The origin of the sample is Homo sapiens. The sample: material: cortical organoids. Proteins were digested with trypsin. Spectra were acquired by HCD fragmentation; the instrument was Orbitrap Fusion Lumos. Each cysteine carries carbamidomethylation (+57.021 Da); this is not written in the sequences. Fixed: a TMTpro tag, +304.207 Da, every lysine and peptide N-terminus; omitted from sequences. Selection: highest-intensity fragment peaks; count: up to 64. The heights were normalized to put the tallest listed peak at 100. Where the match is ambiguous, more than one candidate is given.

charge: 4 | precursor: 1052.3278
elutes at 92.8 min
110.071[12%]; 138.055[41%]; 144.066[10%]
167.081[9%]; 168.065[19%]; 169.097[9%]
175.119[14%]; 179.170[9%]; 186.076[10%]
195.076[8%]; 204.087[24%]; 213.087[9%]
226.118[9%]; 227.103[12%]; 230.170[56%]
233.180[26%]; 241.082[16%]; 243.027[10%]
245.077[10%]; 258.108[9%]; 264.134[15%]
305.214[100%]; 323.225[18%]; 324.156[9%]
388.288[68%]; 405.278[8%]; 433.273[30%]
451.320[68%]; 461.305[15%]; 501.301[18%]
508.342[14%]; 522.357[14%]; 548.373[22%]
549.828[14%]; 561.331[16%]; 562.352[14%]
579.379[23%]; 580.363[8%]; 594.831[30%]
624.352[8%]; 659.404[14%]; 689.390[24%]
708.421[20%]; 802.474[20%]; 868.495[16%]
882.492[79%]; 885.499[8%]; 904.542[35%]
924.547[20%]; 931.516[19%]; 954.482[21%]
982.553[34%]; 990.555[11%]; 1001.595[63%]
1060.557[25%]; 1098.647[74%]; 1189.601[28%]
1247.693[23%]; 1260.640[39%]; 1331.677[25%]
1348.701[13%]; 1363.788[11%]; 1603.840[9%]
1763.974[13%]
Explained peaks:
- y1, 451.320
- y2, 579.379
- y3, 708.421
- y5, 904.542
- y6, 1001.595
- y6^2+, 501.301
- y7, 1098.647
- y7^2+, 549.828
- b1, 433.273
- b2, 561.331
- b3, 689.390
- b4, 802.474
- b5, 931.516
- b6, 1060.557
- b7, 1189.601
- b8, 1260.640
- b9, 1331.677
- b10, 1763.974
- b10^2+, 882.492
- y2-17, 562.352
- y10-98, 1363.788
- a1, 405.278
- int PE, 227.103
- int EQ, 258.108
- int PPE, 324.156
- int PEK, 659.404
- int PEPEK, 885.499
- int PPEPEK, 982.553
- tag ion, 305.214
Rank 1: QQQLEEEAAKPPEPEKPVS(ph)PPPVEQK
How sure: 0.99
Other possibilities: -
Elemental formula: C160[13C]28H306N37[15N]8O59P
Precursor mass error: +1.3 ppm
Bond coverage: 16 of 25
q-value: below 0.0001
Protein match: Nuclear receptor corepressor 1 (NCOR1, O75376)
Residues: 206-231
Taxon: Homo sapiens
Neutral mass: 4205.282 Da